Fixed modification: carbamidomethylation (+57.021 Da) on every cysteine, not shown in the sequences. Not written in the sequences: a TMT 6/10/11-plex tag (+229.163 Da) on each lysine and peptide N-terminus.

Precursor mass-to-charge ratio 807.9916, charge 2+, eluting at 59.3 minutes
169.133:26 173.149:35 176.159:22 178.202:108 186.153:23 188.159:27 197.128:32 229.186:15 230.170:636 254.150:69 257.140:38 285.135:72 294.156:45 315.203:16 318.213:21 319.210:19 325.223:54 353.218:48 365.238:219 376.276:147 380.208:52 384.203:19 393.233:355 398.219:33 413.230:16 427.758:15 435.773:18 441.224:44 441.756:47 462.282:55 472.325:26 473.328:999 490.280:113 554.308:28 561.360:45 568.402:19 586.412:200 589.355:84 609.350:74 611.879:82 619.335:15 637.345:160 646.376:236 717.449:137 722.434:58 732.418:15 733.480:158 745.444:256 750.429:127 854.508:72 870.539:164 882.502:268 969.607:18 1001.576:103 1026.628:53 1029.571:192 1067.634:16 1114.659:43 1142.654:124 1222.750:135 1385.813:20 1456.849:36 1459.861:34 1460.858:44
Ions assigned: y1 at 376.28 | y2 at 473.33 | y3 at 586.41 | y4 at 733.48 | y5 at 870.54 | y5^2 at 435.77 | y6 at 969.61 | y7 at 1026.63 | y9 at 1222.75 | y9^2 at 611.88 | b1 at 393.23 | b3 at 589.36 | b4 at 646.38 | b5 at 745.44 | b6 at 882.50 | b6^2 at 441.76 | b7 at 1029.57 | b8 at 1142.65 | y3-18 at 568.40 | a1 at 365.24 | a3 at 561.36 | a5 at 717.45 | a6 at 854.51 | a7 at 1001.58 | a8 at 1114.66 | int. PV-28 at 169.13 | int. PV at 197.13 | int. PVG at 254.15 | int. HF-28 at 257.14 | int. HF at 285.14 | int. GVH at 294.16 | int. PVGV at 353.22 | int. VHF at 384.20 | int. HFL at 398.22 | int. GVHF at 441.22 | int. PVGVH at 490.28 | int. PVGVHF at 637.35 | whole tag at 230.17
Proposed peptide: YPVGVHFLPK
Chance of being right: 0.99
Mods: only the fixed ones
Calculated mass: 1613.9699 Da
Error: -0.8 ppm
Explained intensity: 85%
Bond coverage: 8 of 9
Order taken from the database: P2-V3

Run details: organism=Mus musculus. The sample: run type: fraction series; material: liver; genotype: Hlcs floxed; time: 24 h fasted; tmt mix: eGFP-injected control and iCre-injected Hlcs liver knockout; fraction: 24. The proteins had been digested by trypsin. Setup: Orbitrap Fusion Lumos, HCD.